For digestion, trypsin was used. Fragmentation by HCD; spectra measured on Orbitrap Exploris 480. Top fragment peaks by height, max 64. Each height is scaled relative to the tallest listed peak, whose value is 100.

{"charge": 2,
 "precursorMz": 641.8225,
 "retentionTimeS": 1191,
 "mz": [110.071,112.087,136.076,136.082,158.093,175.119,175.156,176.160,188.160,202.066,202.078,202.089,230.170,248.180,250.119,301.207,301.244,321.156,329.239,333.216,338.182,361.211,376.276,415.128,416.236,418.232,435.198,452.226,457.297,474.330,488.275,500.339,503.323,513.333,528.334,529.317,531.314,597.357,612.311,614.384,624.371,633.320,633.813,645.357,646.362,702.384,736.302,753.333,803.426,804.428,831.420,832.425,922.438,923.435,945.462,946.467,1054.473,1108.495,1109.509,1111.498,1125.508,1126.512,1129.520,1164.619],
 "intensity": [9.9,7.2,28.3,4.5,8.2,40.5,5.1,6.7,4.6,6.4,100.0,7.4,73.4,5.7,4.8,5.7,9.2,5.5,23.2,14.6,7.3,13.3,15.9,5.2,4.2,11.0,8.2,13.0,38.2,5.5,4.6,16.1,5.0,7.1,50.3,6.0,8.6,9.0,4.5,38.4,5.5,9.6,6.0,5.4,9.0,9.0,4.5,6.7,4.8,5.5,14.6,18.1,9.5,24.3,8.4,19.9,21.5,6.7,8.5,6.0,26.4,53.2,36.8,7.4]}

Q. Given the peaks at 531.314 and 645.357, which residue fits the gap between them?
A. Gap: 114.043 | Match: asparagine (N) | Residue mass: 114.043

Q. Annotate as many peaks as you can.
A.
ion	m/z
y1 +R	175.119
y2 +Y	338.182
y3 +N	452.226
y8	922.438
b1 +(+229.16)-M	361.211
b2 +G	418.232
b3 +L	531.314
b4 +N	645.357
b5 +G	702.384
b6 +E	831.420
b7 +N	945.462
y1-NH3	158.093
y2-NH3	321.156
y3-NH3	435.198
a1	333.216
a3	503.323
a6	803.426
parent-NH3++	633.320
immonium R-NH3	112.087
immonium Y	136.076
cleaved tag	230.170

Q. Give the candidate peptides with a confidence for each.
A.
* (+229.16)-MGLNGENYR, confident

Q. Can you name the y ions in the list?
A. y1, y2, y3 and y8.